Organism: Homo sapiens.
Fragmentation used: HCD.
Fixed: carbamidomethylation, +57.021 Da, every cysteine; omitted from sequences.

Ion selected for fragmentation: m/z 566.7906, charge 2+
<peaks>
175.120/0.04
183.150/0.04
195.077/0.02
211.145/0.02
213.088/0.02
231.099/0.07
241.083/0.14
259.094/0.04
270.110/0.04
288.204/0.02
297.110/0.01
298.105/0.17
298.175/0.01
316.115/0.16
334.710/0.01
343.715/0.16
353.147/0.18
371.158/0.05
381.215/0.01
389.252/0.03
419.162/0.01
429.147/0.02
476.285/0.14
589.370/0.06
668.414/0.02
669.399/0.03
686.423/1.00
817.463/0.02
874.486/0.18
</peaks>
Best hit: EEGMPLSTIR
How sure: 0.99
Modifications: none | Chemical formula: C47H81N13O17S | Mass error: +6.4 ppm | Bonds covered: 8 of 9 | Species: Homo sapiens | Observed mass: 1131.567 Da | Residues whose order the peaks leave open: none
Matched peaks: y1 (175.120), internal-PL-CO (183.150), internal-PL (211.145), a2 (231.099), b2-H2O (241.083), b2 (259.094), y2 (288.204), b3-H2O (298.105), internal-PLS (298.175), b3 (316.115), y6-H2O²⁺ (334.710), y6²⁺ (343.715), y3 (389.252), b4-H2O (429.147), y4 (476.285), y5 (589.370), y6-H2O (668.414), y6-NH3 (669.399), y6 (686.423), y7 (817.463), y8 (874.486)